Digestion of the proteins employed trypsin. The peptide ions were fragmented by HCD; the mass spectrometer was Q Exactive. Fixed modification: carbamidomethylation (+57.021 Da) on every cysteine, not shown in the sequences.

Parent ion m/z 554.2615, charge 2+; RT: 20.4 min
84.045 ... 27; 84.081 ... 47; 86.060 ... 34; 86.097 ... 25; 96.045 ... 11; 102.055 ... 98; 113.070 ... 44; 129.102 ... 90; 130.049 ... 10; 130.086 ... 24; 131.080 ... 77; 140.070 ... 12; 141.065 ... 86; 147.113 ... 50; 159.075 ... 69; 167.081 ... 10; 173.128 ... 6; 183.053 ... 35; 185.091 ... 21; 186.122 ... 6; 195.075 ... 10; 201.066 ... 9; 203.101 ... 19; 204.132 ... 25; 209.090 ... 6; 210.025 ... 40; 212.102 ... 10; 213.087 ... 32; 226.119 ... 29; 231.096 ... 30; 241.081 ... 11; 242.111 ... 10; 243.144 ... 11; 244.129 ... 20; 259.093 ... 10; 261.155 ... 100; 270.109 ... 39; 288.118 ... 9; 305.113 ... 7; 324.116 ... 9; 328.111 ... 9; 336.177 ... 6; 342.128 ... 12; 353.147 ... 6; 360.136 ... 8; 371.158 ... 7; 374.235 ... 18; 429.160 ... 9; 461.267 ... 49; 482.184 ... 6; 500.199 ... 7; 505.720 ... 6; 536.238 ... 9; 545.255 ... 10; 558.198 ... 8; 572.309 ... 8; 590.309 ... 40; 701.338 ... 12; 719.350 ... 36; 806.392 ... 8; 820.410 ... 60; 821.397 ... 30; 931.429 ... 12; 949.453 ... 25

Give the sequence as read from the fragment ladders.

Converting the precursor at m/z 554.2615 (2+) to neutral mass gives 1106.508 Da.

y series (read from the C-terminus; start 19.018, water plus a proton):
y1 147.113: +128.095 = K
y2 261.155: +114.042 = N
y3 374.235: +113.080 = L/I
y4 461.267: +87.032 = S
y5 590.309: +129.042 = E
y6 719.350: +129.041 = E
y7 820.410: +101.060 = T
y8 949.453: +129.043 = E
Whole peptide (MH+) minus the last y ion: 158.06 = possibly A + S, or G + T

b series, N-terminal residue first, counted from a proton (1.007):
b2 159.075: +158.068 = possibly A + S, or G + T
b3 288.118: +129.043 = E

Combined: [158.068]ETEESLNK. These steps give only the mass of each gap. L = Leu or Ile.

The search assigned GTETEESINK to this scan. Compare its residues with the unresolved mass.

GT weighs 158.069, for the gap of 158.068.
Its calculated mass is 1106.509 Da, and the precursor gives 1106.508.

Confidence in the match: confident
Fragment ions: {"immonium E-H2O": 84.045, "immonium K-NH3": 84.081, "immonium L/I": 86.097, "immonium E": 102.055, "y1-H2O+": 129.102, "y1-NH3+": 130.086, "a2+": 131.080, "b2-H2O+": 141.065, "y1+": 147.113, "b2+": 159.075, "internal-TE-CO": 203.101, "internal-TE-H2O": 213.087, "internal-TE": 231.096, "internal-EE-H2O": 241.081, "y2-H2O+": 243.144, "y2-NH3+": 244.129, "internal-EE": 259.093, "y2+": 261.155, "b3-H2O+": 270.109, "b3+": 288.118, "internal-ETE-H2O": 342.128, "internal-ETE": 360.136, "b4-H2O+": 371.158, "y3+": 374.235, "y4+": 461.267, "b5-H2O+": 500.199, "prec-H2O++": 545.255, "y5-H2O+": 572.309, "y5+": 590.309, "y6-H2O+": 701.338, "y6+": 719.350, "y7+": 820.410, "y8-H2O+": 931.429, "y8+": 949.453}